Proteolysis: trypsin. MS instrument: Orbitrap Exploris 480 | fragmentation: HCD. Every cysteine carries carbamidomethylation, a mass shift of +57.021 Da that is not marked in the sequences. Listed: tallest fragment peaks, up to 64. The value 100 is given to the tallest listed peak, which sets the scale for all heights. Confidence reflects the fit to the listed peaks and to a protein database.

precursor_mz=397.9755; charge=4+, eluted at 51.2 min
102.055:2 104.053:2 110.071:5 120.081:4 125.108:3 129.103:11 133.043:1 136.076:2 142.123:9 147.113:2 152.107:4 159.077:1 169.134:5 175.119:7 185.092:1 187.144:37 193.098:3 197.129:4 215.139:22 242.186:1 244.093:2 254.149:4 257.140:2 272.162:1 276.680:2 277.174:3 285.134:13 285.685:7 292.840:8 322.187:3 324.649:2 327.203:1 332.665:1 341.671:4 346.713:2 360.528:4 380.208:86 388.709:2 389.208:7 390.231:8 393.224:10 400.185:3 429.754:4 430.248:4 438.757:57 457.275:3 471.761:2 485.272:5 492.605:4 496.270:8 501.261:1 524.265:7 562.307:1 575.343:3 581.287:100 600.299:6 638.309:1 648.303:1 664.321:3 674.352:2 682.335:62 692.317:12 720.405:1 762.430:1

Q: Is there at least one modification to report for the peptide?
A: No.

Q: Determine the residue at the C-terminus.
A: Arginine (R).

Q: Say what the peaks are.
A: immonium E = 102.055, immonium F = 120.081, y1 = 175.119, b2 = 242.186, y7^3 = 292.840, y5^2 = 346.713, y6^2 = 390.231, y7-18^2 = 429.754, y7-17^2 = 430.248, y7^2 = 438.757, a4 = 457.275, b4 = 485.272, y12^3 = 492.605, y8^2 = 496.270, y4-17 = 562.307, y11^2 = 674.352, y6-17 = 762.430

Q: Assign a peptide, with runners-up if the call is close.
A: IKNEIDPSLTFRR
ID confidence: 99%

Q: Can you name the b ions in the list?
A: b2 and b4.

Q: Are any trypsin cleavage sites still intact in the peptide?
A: 2 (after K2 and R12).

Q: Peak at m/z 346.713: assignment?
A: m/z 346.713 = y5^2; the last 5 residues (LTFRR), charge 2+.